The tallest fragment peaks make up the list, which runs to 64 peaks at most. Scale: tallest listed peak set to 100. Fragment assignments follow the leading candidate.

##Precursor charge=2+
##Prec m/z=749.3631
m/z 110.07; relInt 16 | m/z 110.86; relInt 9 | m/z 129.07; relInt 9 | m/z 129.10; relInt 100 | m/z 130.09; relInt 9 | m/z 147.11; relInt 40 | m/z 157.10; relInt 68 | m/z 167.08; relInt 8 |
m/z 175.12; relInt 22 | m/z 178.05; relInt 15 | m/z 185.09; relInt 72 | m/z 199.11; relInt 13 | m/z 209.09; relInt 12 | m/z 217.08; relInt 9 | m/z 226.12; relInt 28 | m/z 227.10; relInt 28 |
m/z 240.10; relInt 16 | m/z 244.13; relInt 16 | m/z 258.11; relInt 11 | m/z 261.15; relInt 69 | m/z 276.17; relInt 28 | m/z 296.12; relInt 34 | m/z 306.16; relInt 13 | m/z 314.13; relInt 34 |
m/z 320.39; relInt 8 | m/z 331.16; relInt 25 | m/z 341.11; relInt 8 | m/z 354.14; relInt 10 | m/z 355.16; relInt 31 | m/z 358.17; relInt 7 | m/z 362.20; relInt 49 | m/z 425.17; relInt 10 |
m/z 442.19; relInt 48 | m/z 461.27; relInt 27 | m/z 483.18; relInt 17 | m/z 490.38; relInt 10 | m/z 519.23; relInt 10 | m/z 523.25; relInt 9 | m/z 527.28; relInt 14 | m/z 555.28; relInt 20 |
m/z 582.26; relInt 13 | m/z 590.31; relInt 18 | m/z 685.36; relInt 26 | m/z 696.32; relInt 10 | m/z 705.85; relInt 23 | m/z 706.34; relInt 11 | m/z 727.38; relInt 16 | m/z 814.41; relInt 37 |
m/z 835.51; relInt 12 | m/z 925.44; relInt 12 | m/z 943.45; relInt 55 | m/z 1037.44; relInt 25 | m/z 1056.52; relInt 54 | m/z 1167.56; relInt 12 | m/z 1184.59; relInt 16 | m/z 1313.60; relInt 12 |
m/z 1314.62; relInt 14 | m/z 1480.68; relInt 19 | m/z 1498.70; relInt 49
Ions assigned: 147.11 (y1 +K); 261.15 (y2 +N); 362.20 (y3 +T); 461.27 (y4 +V); 590.31 (y5 +E); 727.38 (y6 +H); 814.41 (y7 +S); 943.45 (y8 +E); 1056.52 (y9 +I); 1184.59 (y10 +Q); 705.85 (y12++ +PE); 185.09 (b2 +SP); 314.13 (b3 +E); 442.19 (b4 +Q); 555.28 (b5 +I); 1037.44 (b9); 519.23 (b9++); 129.10 (y1-H2O); 130.09 (y1-NH3); 244.13 (y2-NH3); 925.44 (y8-H2O); 1167.56 (y10-NH3); 167.08 (b2-H2O); 296.12 (b3-H2O); 425.17 (b4-NH3); 157.10 (a2); 527.28 (a5); 199.11 (internal PE-CO); 209.09 (internal PE-H2O); 217.08 (internal ES); 227.10 (internal PE); 240.10 (internal EQ-H2O); 258.11 (internal EQ); 354.14 (internal ESH); 355.16 (internal PEQ); 483.18 (internal ESHE); 110.07 (Imm-H)
Sequence: SPEQIESHEVTNK [99%]
Calculated monoisotopic mass: 1496.7107 Da
Precursor mass error: +0.6 ppm
Intensity explained: 75%
Backbone bonds with an ion: 12 of 12
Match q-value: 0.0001
Observed mass: 1496.712 Da
Residues whose order the peaks leave open: none

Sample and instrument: Derived from Rattus norvegicus. The sample: material: bone marrow mesenchymal stem cells (lysate); pull-down: anti-IPO7 antibody; extract: immunoprecipitate. Cleaved with trypsin. Instrument: Q Exactive. The peak lists were processed by MaxQuant, which moves fragments of known charge to their 1+ m/z.